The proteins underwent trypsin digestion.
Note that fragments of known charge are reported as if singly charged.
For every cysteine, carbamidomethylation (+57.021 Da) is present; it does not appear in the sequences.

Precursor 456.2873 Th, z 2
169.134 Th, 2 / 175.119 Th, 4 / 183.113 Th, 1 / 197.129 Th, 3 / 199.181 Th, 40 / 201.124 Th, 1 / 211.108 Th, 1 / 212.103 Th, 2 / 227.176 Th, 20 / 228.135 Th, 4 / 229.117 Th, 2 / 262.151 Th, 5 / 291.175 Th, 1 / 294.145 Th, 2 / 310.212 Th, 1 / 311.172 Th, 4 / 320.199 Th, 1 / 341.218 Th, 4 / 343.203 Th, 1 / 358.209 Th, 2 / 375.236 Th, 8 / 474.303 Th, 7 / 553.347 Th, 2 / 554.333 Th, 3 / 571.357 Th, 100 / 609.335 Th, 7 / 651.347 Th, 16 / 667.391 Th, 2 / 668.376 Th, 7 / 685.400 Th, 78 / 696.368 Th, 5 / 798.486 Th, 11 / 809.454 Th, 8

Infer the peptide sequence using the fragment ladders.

Taking the precursor at m/z 456.2873 with its charge of 2+, we get a neutral mass of 910.560 Da.

y series, reading in from the C-terminus, initial value water plus a proton (19.018):
y1 175.119: +156.101 = R
y2 262.151: +87.032 = S
y3 375.236: +113.085 = L/I
y4 474.303: +99.067 = V
y5 571.357: +97.054 = P
y6 685.400: +114.043 = N
y7 798.486: +113.086 = L/I
From the last y ion to the intact peptide (MH+): 113.08 = L/I

b series, read from the N-terminus, beginning at a proton (1.007):
b2 227.176: +226.169 = a gap consistent with L/I + L/I
b3 341.218: +114.042 = N

The spectrum matches LLNPVLSR, whose calculated mass is 910.560 Da. Caveat: nothing in these steps tells L from I.

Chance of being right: 99%
Annotated peaks:
* 169.134 = int PV-28
* 175.119 = y1
* 183.113 = int LS-18
* 197.129 = int PV
* 199.181 = a2
* 201.124 = int LS
* 212.103 = int NP
* 227.176 = b2
* 228.135 = int LN
* 262.151 = y2
* 310.212 = int PVL
* 311.172 = int NPV
* 341.218 = b3
* 343.203 = y6^2+
* 358.209 = y3-17
* 375.236 = y3
* 474.303 = y4
* 553.347 = y5-18
* 554.333 = y5-17
* 571.357 = y5
* 667.391 = y6-18
* 668.376 = y6-17
* 685.400 = y6
* 798.486 = y7